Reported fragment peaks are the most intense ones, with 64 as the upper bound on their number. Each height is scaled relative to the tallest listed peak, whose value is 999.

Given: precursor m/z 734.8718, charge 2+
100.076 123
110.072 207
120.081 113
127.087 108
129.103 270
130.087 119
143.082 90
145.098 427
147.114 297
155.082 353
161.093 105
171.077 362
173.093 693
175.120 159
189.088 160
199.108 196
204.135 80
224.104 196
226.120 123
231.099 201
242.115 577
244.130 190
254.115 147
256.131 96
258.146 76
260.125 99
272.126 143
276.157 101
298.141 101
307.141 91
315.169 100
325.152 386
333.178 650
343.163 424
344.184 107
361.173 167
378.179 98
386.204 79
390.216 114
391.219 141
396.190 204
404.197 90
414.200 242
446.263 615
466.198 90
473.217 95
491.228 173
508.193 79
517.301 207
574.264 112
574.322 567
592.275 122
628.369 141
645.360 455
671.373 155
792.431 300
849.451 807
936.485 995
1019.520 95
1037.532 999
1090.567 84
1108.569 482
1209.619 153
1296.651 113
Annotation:
y1 +K	147.11
y2 +Q[Deamidated]	276.16
y3 +G	333.18
y4 +I	446.26
y5 +A	517.30
y6 +G	574.32
y7 +A	645.36
y8 +F	792.43
y9 +G	849.45
y10 +S	936.49
y11 +T	1037.53
y12 +A	1108.57
y13 +T	1209.62
y14 +S	1296.65
b2 +AT	173.09
b3 +S	260.13
b4 +T	361.17
y1-H2O	129.10
y1-NH3	130.09
y2-H2O	258.15
y3-H2O	315.17
y11-H2O	1019.52
y12-H2O	1090.57
b2-H2O	155.08
b3-H2O	242.12
b4-H2O	343.16
b5-H2O	414.20
a2	145.10
int TS-CO	161.09
int TS-H2O	171.08
int TS	189.09
imm. F	120.08
Peptide: ATSTATSGFAGAIGQ[Deamidated]K
How sure: firm, 99%
Alternatives: nothing close
Modified residues: deamidation on Q15
Molecular formula: C62H101N17O24
Precursor mass error: +5.8 ppm
Species: Homo sapiens
Order taken from the database: A1-T2

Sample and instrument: Taxonomy: Homo sapiens. Recorded for this sample: clinical group: histologically normal; time: adult; material: liver; extract: basic reversed-phase peptide fractionation; method: basic reversed-phase fractionation, LTQ Orbitrap Velos; fraction: 05. Digested with trypsin. Acquired with HCD fragmentation.